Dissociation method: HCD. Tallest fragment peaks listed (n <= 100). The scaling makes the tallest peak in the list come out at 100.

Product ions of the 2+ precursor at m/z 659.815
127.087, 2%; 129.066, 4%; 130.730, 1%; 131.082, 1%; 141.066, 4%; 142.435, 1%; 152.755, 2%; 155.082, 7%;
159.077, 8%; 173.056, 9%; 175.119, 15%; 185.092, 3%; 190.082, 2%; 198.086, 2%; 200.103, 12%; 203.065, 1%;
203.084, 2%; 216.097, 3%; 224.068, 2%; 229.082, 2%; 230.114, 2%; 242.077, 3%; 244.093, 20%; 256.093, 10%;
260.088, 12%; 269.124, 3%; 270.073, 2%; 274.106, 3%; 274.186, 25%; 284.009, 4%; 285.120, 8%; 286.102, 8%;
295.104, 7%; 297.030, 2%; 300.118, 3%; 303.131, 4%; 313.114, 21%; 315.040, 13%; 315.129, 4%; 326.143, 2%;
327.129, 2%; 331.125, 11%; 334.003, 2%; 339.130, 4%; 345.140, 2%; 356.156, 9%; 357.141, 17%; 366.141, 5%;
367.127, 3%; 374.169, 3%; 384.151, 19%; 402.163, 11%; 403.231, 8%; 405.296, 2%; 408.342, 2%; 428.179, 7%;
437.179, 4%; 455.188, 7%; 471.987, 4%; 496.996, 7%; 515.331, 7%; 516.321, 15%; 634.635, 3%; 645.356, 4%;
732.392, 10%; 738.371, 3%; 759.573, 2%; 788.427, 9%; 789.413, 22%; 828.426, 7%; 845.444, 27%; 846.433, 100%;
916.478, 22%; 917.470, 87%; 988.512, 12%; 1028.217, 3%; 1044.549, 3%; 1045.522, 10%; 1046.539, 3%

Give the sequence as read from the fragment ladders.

The neutral mass calculated from the precursor m/z 659.815 and charge 2+ is 1317.615 Da.

With water plus a proton (19.018) as the starting point, the y ladder from the C-terminus reads:
y1 175.119: +156.101 = R
y2 274.186: +99.067 = V
y3 403.231: +129.045 = tentatively E
y4 516.321: +113.090 = L/I
y5 645.356: +129.035 = E
y6 732.392: +87.036 = S
y7 789.413: +57.021 = G
y8 846.433: +57.020 = G
y9 917.470: +71.037 = A
y10 988.512: +71.042 = A
y11 1045.522: +57.010 = G
MH+ exceeds the last y ion by 273.10, corresponding to a gap that fits C(+57.02) + L/I, or S + W (order open)

b series, read from the N-terminus, beginning at a proton (1.007):
b2 159.077: +158.070 = a gap that fits A + S, or G + T (order open)
b3 274.106: +115.029 = D
b4 331.125: +57.019 = G
b5 402.163: +71.038 = A

Reading, N- to C-terminus: (158.070 Da)DGAAGGSEL(129.045 Da)VR (unresolved stretches are given as masses). Read L as L or I.

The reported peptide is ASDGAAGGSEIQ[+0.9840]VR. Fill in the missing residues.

The gap of 158.070 is AS, calculated 158.069.
The gap of 129.045 is Q[+0.9840], calculated 129.043.
The peptide's calculated mass is 1317.616 Da.

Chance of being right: 99%
Peak annotations:
  846.433 y8
  917.470 y9
  274.186 y2
  789.413 y7
  313.114 b4-H2O
  244.093 internal DGA
  384.151 b5-H2O
  175.119 y1
  516.321 y4
  200.103 internal GAA
  260.088 internal SDG
  988.512 y10
  331.125 b4
  402.163 b5
  732.392 y6
  256.093 b3-H2O
  1045.522 y11
  173.056 internal DG
  159.077 b2
  403.231 y3
  455.188 b6-H2O
  828.426 y8-H2O
  315.129 internal DGAA
  129.066 internal GA
  303.131 a4
  141.066 b2-H2O
  645.356 y5
  242.077 internal SDG-H2O
  374.169 a5
  274.106 b3
  203.065 internal SD
  131.082 a2